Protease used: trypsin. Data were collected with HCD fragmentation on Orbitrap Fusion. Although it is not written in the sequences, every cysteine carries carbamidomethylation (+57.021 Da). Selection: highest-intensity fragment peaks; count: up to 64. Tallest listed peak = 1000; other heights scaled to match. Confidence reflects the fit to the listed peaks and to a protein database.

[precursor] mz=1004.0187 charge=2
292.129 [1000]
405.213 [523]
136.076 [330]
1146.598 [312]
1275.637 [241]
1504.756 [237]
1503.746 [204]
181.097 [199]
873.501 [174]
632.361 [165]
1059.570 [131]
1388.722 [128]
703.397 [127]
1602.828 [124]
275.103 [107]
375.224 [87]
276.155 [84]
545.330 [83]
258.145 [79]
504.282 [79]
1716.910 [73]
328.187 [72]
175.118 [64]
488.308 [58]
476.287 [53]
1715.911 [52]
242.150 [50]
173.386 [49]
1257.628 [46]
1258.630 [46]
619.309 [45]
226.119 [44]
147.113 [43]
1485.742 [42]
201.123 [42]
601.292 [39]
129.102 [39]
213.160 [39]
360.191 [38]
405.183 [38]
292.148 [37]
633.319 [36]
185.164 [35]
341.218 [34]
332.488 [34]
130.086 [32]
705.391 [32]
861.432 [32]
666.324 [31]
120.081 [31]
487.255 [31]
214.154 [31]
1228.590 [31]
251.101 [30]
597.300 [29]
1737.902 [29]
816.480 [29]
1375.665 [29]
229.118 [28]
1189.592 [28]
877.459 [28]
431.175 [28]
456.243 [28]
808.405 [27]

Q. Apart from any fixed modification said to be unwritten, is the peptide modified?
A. No, nothing to report.

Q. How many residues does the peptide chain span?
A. The peptide is 19 residues long.

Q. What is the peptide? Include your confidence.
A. YQLVDLESGEGLASGLVEK - 99%

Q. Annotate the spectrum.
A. y1-H2O 129.102, y1-NH3 130.086, imm Y 136.076, y1 147.113, int LV-CO 185.164, int DL-CO 201.123, int LV 213.160, int QL-CO 214.154, int DL 229.118, int QL 242.150, y2-H2O 258.145, b2-NH3 275.103, y2 276.155, b2 292.129, int LVD 328.187, int QLV 341.218, y3 375.224, b3 405.213, int QLVD 456.243, a4 476.287, b4-NH3 487.255, y4 488.308, b4 504.282, y5 545.330, b5-H2O 601.292, b5 619.309, y6 632.361, y7 703.397, y8 816.480, b7 861.432, y9 873.501, y11 1059.570, y12 1146.598, y13-H2O 1257.628, y13-NH3 1258.630, y13 1275.637, b13 1375.665, y14 1388.722, y15-H2O 1485.742, y15 1503.746, y15 isotope 1504.756, y16 1602.828, y17 1715.911, y17 isotope 1716.910